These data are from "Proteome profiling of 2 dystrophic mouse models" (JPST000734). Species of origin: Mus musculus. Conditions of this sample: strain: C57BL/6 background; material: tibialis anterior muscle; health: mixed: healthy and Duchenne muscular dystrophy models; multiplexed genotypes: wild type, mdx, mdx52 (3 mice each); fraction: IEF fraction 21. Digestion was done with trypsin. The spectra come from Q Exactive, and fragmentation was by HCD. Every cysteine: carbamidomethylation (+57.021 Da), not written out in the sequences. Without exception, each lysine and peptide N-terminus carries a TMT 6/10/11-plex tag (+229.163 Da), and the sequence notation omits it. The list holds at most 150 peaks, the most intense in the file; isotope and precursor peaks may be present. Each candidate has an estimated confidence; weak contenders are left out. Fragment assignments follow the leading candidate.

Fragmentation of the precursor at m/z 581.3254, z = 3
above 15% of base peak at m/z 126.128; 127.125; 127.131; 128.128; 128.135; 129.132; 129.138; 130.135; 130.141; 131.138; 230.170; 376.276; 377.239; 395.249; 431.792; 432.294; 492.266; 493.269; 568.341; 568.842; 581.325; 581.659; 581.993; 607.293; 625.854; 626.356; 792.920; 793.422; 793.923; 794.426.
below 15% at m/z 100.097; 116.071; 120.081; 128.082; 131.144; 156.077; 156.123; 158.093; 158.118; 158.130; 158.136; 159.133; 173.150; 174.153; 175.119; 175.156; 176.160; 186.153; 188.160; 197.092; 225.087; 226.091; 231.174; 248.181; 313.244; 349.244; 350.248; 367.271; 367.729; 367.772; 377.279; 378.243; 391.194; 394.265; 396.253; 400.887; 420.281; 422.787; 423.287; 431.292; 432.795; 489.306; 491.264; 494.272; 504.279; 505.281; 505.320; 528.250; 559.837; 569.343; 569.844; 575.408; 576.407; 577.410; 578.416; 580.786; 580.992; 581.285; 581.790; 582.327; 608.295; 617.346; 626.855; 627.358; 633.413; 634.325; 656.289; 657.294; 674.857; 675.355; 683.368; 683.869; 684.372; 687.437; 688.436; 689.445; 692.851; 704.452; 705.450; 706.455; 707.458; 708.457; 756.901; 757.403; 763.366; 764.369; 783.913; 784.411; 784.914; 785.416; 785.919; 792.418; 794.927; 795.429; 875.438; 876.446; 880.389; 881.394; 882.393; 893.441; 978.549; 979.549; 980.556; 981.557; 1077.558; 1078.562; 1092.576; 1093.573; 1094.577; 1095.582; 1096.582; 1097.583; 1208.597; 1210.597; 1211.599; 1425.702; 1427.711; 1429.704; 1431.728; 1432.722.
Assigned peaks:
ion	m/z
y1 +K	376.28
y2^2 +K	367.27
y3^2 +E	431.79
y4^2 +D	489.31
y6^2 +GT	568.34
y7^2 +D	625.85
y8^2 +N(deam)	683.37
b1 +F	377.24
b2 +N(deam)	492.27
b3 +D	607.29
b6 +GTD	880.39
y3-18^2	422.79
y7-17^2	617.35
y8-17^2	674.86
a1	349.24
p^3	581.33
imm F	120.08
intact tag	230.17
reporter ion	126.13
reporter ion	127.13
reporter ion	127.13
reporter ion	128.13
reporter ion	128.14
reporter ion	129.13
reporter ion	129.14
reporter ion	130.14
reporter ion	130.14
reporter ion	131.14
reporter ion	131.14
intact tag M+1	231.17
a1 M+1	350.25
y2^2 M+1	367.77
y1 M+1	377.28
b1 M+1	378.24
y3-18^2 M+1	423.29
y3^2 M+1	432.29
y3^2 M+2	432.80
b2 M+1	493.27
b2 M+2	494.27
y6^2 M+1	568.84
y6^2 M+2	569.34
y6^2 M+3	569.84
p^3 M+1	581.66
p^3 M+2	581.99
p^3 M+3	582.33
b3 M+1	608.30
y7^2 M+1	626.36
y7^2 M+2	626.86
y7^2 M+3	627.36
y8-17^2 M+1	675.36
y8^2 M+1	683.87
y8^2 M+2	684.37
b6 M+1	881.39
b6 M+2	882.39
Best hit: FN(deam)DGTDEKK, 0.99
PTMs: deamidation on N2 | Elemental formula: C68[13C]12H127N14[15N]3O25 | Calculated monoisotopic mass: 1740.9503 Da | Intensity explained: 75% | Cleavages seen: 7 of 8 | Organism: Mus musculus | Neutral mass: 1740.954 Da | Residues the ladder does not order: G4-T5